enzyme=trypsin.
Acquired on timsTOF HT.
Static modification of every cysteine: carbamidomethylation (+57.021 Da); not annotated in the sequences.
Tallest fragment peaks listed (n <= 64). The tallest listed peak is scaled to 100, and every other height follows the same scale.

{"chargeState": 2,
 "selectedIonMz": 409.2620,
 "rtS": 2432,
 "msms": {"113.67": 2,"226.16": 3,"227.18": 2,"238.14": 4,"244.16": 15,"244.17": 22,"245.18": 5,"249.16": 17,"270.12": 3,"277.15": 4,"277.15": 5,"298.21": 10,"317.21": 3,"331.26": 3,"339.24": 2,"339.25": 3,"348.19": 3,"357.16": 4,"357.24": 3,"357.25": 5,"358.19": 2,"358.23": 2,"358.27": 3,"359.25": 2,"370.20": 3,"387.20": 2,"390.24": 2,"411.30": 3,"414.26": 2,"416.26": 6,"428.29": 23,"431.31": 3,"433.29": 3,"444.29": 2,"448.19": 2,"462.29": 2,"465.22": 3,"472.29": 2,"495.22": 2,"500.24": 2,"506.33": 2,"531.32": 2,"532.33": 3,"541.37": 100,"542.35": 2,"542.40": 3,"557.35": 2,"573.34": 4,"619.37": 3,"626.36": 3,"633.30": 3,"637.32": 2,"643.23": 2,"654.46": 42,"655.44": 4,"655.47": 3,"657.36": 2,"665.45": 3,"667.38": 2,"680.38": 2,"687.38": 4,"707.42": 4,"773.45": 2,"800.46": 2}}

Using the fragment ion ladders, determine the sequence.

The neutral mass is 816.509 Da for the 2+ precursor at m/z 409.2620.

y series, read from the C-terminus, starting from water plus a proton (19.018):
y2 244.17: +225.15 = a gap that may be K + P (this step gives no order)
y3 357.25: +113.08 = L/I
y4 428.29: +71.04 = A
y5 541.37: +113.08 = L/I
y6 654.46: +113.09 = L/I
From: last y ion; to: whole peptide (MH+); difference: 163.06 = Y

Here is the b series, read from the N-terminus and starting from a proton (1.007):
b2 277.15: +276.14 = a gap that may be L/I + Y (this step gives no order)
b3 390.24: +113.09 = L/I

Partial sequence: YLLAL(225.15 Da). I and L are not distinguished.

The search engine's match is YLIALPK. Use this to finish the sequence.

225.15: PK, 225.148 by calculation
Total: 816.511 Da calculated, 816.509 Da from the precursor.

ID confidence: 99%
Interpreted peaks:
* 244.17 = y2
* 357.25 = y3
* 428.29 = y4
* 541.37 = y5
* 654.46 = y6
* 277.15 = b2
* 390.24 = b3
* 249.16 = a2
* 227.18 = internal LI
* 298.21 = internal LIA
* 411.30 = internal LIAL